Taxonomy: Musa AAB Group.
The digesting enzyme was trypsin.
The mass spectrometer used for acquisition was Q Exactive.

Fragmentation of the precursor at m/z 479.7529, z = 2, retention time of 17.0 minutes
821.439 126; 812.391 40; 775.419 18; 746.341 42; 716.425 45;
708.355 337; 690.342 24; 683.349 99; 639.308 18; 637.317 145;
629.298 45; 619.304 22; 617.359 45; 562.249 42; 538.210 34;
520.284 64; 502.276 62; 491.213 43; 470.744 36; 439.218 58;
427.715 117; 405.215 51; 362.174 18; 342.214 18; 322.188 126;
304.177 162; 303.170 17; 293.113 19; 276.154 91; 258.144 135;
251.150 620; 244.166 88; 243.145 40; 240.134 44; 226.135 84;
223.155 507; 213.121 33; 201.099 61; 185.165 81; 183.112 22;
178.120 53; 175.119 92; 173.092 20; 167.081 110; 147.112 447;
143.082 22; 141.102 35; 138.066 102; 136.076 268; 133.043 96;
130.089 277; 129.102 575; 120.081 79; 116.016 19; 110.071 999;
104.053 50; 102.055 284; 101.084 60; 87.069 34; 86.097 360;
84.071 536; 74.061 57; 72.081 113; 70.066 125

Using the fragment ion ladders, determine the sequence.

The precursor sits at m/z 479.7529 with charge 2+, so the neutral mass is 957.491 Da.

y series, C-terminal residue first, counted from water plus a proton (19.018):
y1 147.112: +128.094 = K
y2 276.154: +129.042 = E
y3 439.218: +163.064 = Y
y5 637.317: +198.099 = tentatively P + T, order unknown
y6 708.355: +71.038 = A
y7 821.439: +113.084 = L/I
The whole peptide (MH+) lies 137.06 above the last y ion, matching H

b ladder from the N-terminus, baseline proton = 1.007:
b2 251.150: +250.143 = tentatively H + L/I, order unknown
b3 322.188: +71.038 = A
b5 520.284: +198.096 = tentatively P + T, order unknown
b6 683.349: +163.065 = Y
b7 812.391: +129.042 = E
The whole peptide (MH+ - H2O) lies 128.10 above the last b ion, matching K

Putting the steps together: HLA[198.096 Da]YEK. This is not a full sequence. L = Leu or Ile.

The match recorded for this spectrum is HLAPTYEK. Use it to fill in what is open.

PT accounts for the 198.096 gap (calc. 198.100).
Calculated mass 957.492 Da; observed 957.491 Da.

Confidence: very high
Labelled peaks: 110.07: immonium H, 251.15: b_2, 129.10: y_1-H2O, 223.16: a_2, 147.11: y_1, 86.10: immonium L/I, 708.36: y_6, 102.06: immonium E, 136.08: immonium Y, 304.18: b_3-H2O, 637.32: y_5, 258.14: y_2-H2O, 322.19: b_3, 821.44: y_7, 70.07: immonium P, 683.35: b_6, 276.15: y_2, 520.28: b_5, 502.28: b_5-H2O, 439.22: y_3, 74.06: immonium T, 491.21: int PTYE, 812.39: b_7, 470.74: parent-H2O^2, 690.34: y_6-H2O, 619.30: y_5-H2O, 293.11: int YE